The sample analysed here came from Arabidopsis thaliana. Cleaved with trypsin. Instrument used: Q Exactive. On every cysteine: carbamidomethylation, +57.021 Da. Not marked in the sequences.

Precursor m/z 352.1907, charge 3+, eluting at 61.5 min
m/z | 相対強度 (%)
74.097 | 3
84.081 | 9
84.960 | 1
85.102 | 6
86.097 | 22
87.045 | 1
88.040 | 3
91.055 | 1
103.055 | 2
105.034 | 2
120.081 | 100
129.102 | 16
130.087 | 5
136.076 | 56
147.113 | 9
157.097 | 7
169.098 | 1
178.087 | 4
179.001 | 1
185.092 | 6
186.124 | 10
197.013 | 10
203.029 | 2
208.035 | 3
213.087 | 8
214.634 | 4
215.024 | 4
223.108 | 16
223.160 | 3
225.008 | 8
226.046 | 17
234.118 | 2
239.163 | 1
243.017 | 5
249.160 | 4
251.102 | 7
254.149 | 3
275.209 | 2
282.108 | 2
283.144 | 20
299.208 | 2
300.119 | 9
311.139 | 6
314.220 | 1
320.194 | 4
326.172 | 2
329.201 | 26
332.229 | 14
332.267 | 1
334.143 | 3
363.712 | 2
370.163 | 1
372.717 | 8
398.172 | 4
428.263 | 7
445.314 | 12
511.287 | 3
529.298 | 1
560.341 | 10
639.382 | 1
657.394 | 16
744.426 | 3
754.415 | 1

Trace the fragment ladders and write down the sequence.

Precursor m/z 352.1907, charge 3+, neutral mass 1053.550 Da.

We read the y series from the C-terminus, starting from water plus a proton (19.018):
y1 147.113: +128.095 = K
y2 275.209: +128.096 = K
y3 332.229: +57.020 = G
y4 445.314: +113.085 = L/I
y5 560.341: +115.027 = D
y6 657.394: +97.053 = P
y7 744.426: +87.032 = S
From the last y ion to the intact peptide (MH+): 310.13 = a gap that could be F + Y

b series, read from the N-terminus, starting from a proton (1.007):
b2 311.139: +310.132 = a gap that could be F + Y
b3 398.172: +87.033 = S

The steps fix {310.132}SPDLGKK, where a mass stands for residues that they leave open. L stands for leucine or isoleucine, which have the same mass.

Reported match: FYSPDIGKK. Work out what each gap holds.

FY weighs 310.132, for the gap of 310.132.
Calculated mass 1053.549 Da; observed 1053.550 Da.

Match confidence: high
Fragment assignments:
120.081: immonium F
136.076: immonium Y
329.201: y6++
86.097: immonium L/I
283.144: a2
129.102: y1-H2O
657.394: y6
223.108: internal YS-CO
332.229: y3
445.314: y4
186.124: internal GK
560.341: y5
300.119: internal SPD
84.081: immonium K-NH3
147.113: y1
372.717: y7++
213.087: internal PD
157.097: internal SP-CO
251.102: internal YS
311.139: b2
185.092: internal SP
130.087: y1-NH3
398.172: b3
320.194: y6-H2O++
744.426: y7
88.040: immonium D
511.287: internal PDIGK
223.160: y4++
363.712: y7-H2O++
326.172: internal PDI
275.209: y2
299.208: internal IGK
282.108: internal SPD-H2O
639.382: y6-H2O
314.220: y3-H2O